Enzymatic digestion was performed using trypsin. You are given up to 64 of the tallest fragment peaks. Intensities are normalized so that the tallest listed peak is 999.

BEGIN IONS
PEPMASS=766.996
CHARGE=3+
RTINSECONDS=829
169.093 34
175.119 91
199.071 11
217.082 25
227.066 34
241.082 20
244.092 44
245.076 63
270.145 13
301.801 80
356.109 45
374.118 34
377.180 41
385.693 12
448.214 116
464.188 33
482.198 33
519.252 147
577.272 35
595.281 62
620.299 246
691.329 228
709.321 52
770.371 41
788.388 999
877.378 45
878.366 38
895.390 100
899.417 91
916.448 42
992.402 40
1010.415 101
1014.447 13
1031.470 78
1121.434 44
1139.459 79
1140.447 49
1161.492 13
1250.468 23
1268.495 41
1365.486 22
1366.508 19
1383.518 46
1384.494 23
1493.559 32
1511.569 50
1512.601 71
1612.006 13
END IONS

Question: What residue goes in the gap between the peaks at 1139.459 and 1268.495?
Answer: The peaks are 129.036 apart, matching glutamate (E) with residue mass 129.043.

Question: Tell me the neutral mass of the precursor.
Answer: 2297.966 Da, where the mass equals 3 times (m/z − 1.00728).

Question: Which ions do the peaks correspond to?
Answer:
y_1	175.119
y_3	377.180
y_4	448.214
y_5	519.252
y_6	620.299
y_7	691.329
y_8	788.388
y_9	916.448
y_10	1031.470
b_2	217.082
b_4	482.198
b_5	595.281
b_6	709.321
b_8	895.390
b_9	1010.415
b_10	1139.459
b_11	1268.495
b_12	1383.518
b_13	1511.569
y_8-H2O	770.371
y_8-H2O^2+	385.693
y_9-NH3	899.417
y_10-NH3	1014.447
b_2-H2O	199.071
b_4-H2O	464.188
b_5-H2O	577.272
b_8-H2O	877.378
b_8-NH3	878.366
b_9-H2O	992.402
b_10-H2O	1121.434
b_12-NH3	1366.508
b_13-H2O	1493.559
int. ED-H2O	227.066
int. DQ	244.092
int. ED	245.076
int. PAT	270.145
int. EDE-H2O	356.109
int. EDE	374.118

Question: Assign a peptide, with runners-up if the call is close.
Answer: ESQHLNGEDEEDQPATAASDR - very high

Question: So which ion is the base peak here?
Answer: At m/z 788.388 the ion is y_8, which denotes the last 8 residues (PATAASDR), charge 1+.

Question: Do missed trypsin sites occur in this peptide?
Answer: No missed cleavages.

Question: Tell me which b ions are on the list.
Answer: b2, b4, b5, b6, b8, b9, b10, b11, b12 and b13.